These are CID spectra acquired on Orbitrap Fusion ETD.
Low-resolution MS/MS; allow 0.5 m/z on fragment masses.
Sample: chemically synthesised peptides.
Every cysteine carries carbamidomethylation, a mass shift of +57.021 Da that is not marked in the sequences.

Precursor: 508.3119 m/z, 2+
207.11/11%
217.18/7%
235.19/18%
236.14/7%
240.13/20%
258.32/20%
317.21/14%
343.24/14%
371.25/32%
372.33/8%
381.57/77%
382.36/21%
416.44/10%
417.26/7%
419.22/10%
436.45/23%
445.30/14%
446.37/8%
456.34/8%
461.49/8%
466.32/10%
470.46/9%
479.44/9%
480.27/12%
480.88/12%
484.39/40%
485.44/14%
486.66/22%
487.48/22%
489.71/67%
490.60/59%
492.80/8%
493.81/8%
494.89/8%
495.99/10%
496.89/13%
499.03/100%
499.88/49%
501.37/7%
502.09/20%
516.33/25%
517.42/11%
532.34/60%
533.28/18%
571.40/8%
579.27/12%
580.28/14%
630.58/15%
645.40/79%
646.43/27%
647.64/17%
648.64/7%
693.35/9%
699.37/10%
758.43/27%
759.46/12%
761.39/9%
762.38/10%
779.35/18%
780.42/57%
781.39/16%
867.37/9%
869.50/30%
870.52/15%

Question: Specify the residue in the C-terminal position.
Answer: K, lysine.

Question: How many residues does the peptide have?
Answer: A total of 10 residues.

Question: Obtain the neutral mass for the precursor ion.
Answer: Take the m/z, subtract 1.00728, multiply what remains by 2, and you get 1014.609 Da.

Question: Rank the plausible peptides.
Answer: GSLLISQGLK (0.99)

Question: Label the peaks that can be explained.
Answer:
240.13 b3-H2O
317.21 y3
343.24 a4
371.25 b4
372.33 b4 13C
436.45 y8++
445.30 y4
466.32 b5-H2O
484.39 b5
485.44 b5 13C
499.03 prec-H2O++
532.34 y5
533.28 y5 13C
571.40 b6
645.40 y6
646.43 y6 13C
699.37 b7
758.43 y7
759.46 y7 13C
869.50 b9
870.52 b9 13C

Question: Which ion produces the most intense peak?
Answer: m/z 499.03 is due to prec-H2O++, that is, the whole peptide after loss of water.

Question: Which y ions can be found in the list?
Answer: y3, y4, y5, y6, y7 and y8.

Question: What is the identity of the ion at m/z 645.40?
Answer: The m/z 645.40 peak is y6, meaning the last 6 residues (ISQGLK), charge 1+.

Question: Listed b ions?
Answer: b4, b5, b6, b7 and b9.